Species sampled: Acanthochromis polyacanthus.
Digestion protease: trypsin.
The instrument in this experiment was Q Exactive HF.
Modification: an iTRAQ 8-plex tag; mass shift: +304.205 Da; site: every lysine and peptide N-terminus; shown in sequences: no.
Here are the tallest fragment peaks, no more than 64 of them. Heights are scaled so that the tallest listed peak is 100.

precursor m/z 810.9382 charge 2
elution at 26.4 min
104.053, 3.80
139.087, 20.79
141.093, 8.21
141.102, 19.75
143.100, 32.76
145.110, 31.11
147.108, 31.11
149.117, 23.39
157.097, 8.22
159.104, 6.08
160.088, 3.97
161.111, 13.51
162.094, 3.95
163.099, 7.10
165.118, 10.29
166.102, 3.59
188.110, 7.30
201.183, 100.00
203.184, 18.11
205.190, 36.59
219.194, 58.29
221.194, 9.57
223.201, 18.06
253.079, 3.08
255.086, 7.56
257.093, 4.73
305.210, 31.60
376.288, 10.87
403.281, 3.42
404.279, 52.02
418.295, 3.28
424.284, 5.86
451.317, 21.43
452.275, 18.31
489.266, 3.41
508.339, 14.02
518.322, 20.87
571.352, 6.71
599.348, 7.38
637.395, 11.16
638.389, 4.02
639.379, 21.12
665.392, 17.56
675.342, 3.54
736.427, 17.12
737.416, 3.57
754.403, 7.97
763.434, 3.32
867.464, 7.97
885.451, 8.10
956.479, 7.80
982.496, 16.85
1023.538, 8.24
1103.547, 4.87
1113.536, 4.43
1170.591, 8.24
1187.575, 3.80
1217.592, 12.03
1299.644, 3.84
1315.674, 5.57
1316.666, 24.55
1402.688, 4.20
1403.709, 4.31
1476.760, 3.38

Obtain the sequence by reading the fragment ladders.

Precursor at m/z 810.9382 and 2+, hence neutral mass 1619.862 Da.

In the y series, reading runs from the C-terminus and begins at water plus a proton (19.018):
y1 451.317: +432.299 = K(+304.21)
y2 508.339: +57.022 = G
y3 639.379: +131.040 = M
y4 754.403: +115.024 = D
y5 885.451: +131.048 = M
y6 956.479: +71.028 = A
y7 1103.547: +147.068 = F
y8 1217.592: +114.045 = N
Taking the last y ion from MH+ leaves 403.28 = V with the terminal +304.21

b ions in order from the N-terminus, measured from a proton (1.007):
b1 404.279: +403.272 = V with the terminal +304.21
b2 518.322: +114.043 = N
b3 665.392: +147.070 = F
b4 736.427: +71.035 = A
b5 867.464: +131.037 = M
b6 982.496: +115.032 = D
b7 1113.536: +131.040 = M
From the final b ion to the full peptide (MH+, water subtracted): 489.32 = a gap that may be G + K(+304.21) (this step gives no order)

The matching peptide is VNFAMDMGK; 1619.862 Da is its calculated mass.

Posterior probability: 0.99
Interpreted peaks:
* 104.053 = immonium M
* 305.210 = whole tag
* 376.288 = a1
* 404.279 = b1
* 451.317 = y1
* 508.339 = y2
* 518.322 = b2
* 637.395 = a3
* 639.379 = y3
* 665.392 = b3
* 736.427 = b4
* 754.403 = y4
* 867.464 = b5
* 885.451 = y5
* 956.479 = y6
* 982.496 = b6
* 1103.547 = y7
* 1113.536 = b7
* 1217.592 = y8